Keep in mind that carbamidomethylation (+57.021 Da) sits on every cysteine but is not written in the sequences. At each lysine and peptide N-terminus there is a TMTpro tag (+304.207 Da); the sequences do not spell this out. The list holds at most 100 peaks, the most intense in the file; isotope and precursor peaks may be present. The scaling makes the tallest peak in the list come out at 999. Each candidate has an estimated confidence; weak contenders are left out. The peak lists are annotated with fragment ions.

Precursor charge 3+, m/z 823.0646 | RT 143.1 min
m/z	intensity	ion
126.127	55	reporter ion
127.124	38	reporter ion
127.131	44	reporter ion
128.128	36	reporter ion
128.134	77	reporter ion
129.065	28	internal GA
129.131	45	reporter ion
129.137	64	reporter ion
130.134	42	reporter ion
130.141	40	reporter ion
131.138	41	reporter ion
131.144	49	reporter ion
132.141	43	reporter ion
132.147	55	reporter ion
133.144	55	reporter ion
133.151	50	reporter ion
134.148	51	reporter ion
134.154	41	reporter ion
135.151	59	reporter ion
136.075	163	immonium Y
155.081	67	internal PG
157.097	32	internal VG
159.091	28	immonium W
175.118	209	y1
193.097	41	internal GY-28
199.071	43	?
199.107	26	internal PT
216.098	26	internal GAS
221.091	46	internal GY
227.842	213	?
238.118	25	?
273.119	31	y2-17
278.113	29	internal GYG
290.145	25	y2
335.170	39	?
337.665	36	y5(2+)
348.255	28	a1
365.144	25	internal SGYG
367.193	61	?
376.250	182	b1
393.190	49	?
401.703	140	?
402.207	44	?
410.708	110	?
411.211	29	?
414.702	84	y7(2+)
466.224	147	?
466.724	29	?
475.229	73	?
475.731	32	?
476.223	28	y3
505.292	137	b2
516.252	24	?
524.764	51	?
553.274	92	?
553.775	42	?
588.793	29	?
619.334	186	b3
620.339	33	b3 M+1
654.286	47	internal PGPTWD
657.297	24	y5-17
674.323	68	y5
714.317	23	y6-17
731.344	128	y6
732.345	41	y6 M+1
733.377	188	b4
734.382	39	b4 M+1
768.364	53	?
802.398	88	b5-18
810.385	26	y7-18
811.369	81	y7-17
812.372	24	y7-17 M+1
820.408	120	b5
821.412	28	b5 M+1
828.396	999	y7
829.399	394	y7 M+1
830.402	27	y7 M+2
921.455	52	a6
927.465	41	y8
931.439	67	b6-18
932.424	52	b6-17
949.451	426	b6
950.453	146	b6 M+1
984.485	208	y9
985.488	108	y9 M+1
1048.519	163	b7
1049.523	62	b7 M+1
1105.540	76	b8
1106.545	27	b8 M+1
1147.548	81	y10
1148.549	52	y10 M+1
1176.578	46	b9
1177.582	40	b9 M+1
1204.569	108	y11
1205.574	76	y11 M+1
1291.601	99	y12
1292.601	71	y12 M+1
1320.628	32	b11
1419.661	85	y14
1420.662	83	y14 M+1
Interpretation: AENNSEVGASGYGVPGPTWDR
Est. probability: 99%
Backbone bonds with an ion: 19 of 20
Protein: ATP-dependent RNA helicase A (DHX9, Q08211)
Residues whose order the peaks leave open: P17-T18

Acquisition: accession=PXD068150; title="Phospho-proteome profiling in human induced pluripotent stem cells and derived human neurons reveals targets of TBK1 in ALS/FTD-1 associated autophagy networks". The biological source of the sample is Homo sapiens. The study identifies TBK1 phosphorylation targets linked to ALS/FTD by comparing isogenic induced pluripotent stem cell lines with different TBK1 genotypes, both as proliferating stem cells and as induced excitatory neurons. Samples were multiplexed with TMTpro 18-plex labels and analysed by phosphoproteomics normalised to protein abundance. Sample details: method: TMTpro 18-plex, Orbitrap HCD MS2. The proteins had been digested by trypsin. These are HCD spectra.